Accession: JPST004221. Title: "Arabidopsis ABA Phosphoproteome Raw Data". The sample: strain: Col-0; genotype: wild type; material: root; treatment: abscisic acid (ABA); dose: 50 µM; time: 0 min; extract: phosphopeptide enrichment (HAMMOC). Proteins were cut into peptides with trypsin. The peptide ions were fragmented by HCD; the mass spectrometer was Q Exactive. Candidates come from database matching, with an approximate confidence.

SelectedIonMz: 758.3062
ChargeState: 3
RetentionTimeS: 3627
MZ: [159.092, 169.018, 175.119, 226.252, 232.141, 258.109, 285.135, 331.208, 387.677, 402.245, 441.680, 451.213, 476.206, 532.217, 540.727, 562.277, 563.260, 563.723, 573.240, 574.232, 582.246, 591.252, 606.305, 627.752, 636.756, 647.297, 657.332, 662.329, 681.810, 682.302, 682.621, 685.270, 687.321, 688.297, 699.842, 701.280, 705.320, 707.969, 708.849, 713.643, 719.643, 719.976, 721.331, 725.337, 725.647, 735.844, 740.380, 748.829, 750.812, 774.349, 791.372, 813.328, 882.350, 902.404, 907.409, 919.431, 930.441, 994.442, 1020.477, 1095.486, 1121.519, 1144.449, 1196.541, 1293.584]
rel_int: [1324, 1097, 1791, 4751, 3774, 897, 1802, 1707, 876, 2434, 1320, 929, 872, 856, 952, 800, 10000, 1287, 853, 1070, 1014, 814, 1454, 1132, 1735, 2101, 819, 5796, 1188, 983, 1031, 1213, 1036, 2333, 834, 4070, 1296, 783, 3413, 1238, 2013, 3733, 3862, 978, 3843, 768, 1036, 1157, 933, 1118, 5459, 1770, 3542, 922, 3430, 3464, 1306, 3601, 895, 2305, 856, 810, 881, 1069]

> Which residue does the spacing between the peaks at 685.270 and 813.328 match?
They sit 128.058 apart, and that matches glutamine (Q) (residue mass 128.059).

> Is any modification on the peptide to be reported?
The answer is yes: phosphorylation on S8 and oxidation on M16.

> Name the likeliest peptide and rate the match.
HFGDNNQS(+79.97)PTTSWDNM(+15.99)GIR
Reliability: firm
Competing matches: none

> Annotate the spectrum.
imm W	159.092
y1	175.119
b2	285.135
b8-H3PO4(2+)	441.680
b10-H3PO4(2+)	540.727
b11-H3PO4(2+)	591.252
y5	606.305
y11(2+)	647.297
y6-CH4SO	657.332
y12-H3PO4(2+)	681.810
b6	685.270
internal PTTSWD	688.297
y6	721.331
precursor-H3PO4(3+)	725.647
b7	813.328
b8-H3PO4	882.350
y7	907.409
y8-CH4SO	930.441
y8	994.442
y9	1095.486
y10	1196.541
y11	1293.584

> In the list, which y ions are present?
y1, y5, y6, y7, y8, y9, y10 and y11.

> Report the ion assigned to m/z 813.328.
m/z 813.328, ion b7, the first 7 residues (HFGDNNQ), charge 1+.

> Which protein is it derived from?
Pumilio homolog 5 (APUM5, Q9LJX4), residues 137 to 155; it is shared, with other genes numbering 3.

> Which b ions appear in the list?
b2, b6 and b7.